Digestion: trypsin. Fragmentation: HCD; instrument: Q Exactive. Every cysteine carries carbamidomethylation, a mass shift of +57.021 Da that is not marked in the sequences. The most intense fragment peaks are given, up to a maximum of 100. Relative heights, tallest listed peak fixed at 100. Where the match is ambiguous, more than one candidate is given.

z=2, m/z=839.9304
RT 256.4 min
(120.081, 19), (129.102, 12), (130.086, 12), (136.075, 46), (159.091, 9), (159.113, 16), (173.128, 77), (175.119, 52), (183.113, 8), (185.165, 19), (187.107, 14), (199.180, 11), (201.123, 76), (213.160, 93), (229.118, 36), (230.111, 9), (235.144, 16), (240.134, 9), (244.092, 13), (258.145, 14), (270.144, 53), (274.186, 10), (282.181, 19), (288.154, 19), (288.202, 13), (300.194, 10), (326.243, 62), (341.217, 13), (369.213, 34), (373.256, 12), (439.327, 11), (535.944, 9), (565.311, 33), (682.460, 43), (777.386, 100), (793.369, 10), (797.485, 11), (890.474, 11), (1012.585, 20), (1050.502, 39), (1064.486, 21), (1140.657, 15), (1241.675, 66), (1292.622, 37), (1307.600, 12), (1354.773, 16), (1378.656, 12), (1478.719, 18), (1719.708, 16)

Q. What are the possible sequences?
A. TVSVLECLPDNYIR - 99%

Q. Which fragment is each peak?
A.
175.119: y1
288.202: y2
565.311: y4
777.386: y6
890.474: y7
1050.502: y8
1292.622: y10
1478.719: y12
201.123: b2
288.154: b3
183.113: b2-H2O
270.144: b3-H2O
369.213: b4-H2O
173.128: a2
159.113: int. VS-CO
187.107: int. VS
136.075: imm Y
Apparently also in the isolation window: IVIITQSQDPVIVVR [z=2] - b2 213.160, y2 274.186, b3 326.243, y3 373.256, b4 439.327, y6 682.460, y7 797.485, y11 1241.675, y12 1354.773